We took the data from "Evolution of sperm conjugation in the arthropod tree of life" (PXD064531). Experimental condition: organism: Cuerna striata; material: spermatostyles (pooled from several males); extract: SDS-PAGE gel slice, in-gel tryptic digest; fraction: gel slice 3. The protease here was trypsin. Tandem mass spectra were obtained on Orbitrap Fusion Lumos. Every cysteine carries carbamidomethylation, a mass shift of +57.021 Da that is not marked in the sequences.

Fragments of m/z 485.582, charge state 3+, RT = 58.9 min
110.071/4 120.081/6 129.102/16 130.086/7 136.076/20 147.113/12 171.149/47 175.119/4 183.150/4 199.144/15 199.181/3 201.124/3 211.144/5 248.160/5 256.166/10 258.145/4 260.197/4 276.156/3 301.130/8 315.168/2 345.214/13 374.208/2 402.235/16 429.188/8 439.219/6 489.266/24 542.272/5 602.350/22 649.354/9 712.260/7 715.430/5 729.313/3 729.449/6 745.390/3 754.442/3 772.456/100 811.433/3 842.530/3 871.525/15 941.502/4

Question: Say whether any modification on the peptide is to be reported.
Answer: No, none.

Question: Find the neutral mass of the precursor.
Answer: The m/z less the proton mass (1.00728), all multiplied by 3, is 1453.724 Da.

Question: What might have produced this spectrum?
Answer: YHQLYTPLYEK
Conf.: very high

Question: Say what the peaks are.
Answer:
- y1, 147.113
- y2, 276.156
- y3, 439.219
- y5, 649.354
- b2, 301.130
- b3, 429.188
- b4, 542.272
- y1-H2O, 129.102
- y1-NH3, 130.086
- y2-H2O, 258.145
- imm(H), 110.071
- imm(Y), 136.076
Probably mixed in: VVGLLSGPTK [z=2] - b2 199.144, y2 248.160, b3 256.166, y3 345.214, y4 402.235, y5 489.266, y6 602.350, y7 715.430, y8 772.456, y9 871.525